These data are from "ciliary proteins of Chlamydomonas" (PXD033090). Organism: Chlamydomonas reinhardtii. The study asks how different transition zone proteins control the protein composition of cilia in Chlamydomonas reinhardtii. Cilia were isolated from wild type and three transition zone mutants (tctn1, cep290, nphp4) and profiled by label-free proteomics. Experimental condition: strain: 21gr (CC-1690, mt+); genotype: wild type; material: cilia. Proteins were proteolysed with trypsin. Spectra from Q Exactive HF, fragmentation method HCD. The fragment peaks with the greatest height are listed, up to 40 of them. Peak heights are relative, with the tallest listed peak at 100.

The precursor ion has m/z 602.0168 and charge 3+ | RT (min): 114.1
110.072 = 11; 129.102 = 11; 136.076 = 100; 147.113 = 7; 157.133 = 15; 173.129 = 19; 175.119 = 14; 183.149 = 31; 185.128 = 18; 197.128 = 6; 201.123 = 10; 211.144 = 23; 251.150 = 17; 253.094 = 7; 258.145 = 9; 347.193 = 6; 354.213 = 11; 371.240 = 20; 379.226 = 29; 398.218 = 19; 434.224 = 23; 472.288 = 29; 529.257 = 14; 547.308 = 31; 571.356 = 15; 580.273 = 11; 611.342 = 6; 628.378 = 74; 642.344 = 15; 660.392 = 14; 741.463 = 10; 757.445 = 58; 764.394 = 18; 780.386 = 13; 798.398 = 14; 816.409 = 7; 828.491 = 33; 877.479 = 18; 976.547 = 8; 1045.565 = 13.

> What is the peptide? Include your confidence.
LALVDHDLVSLGVTPVR - 99%

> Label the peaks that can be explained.
| m/z | ion |
|---|---|
| 110.07 | imm(H) |
| 157.13 | a2 |
| 175.12 | y1 |
| 185.13 | b2 |
| 258.15 | internal SLG |
| 354.21 | y3-NH3 |
| 371.24 | y3 |
| 472.29 | y4 |
| 571.36 | y5 |
| 628.38 | y6 |
| 741.46 | y7 |
| 764.39 | b7 |
| 828.49 | y8 |
| 877.48 | b8 |
| 976.55 | b9 |
| 1045.57 | b10-H2O |
Likely co-fragmented peptide: IHFMLSSYAPIISAEK, charge 3, m/z 602.99; its peaks: y1 147.11, b2 251.15, y3 347.19, b3 398.22, y4 434.22, b4 529.26, y5 547.31, b5 642.34, y6 660.39, y7 757.45, b7 816.41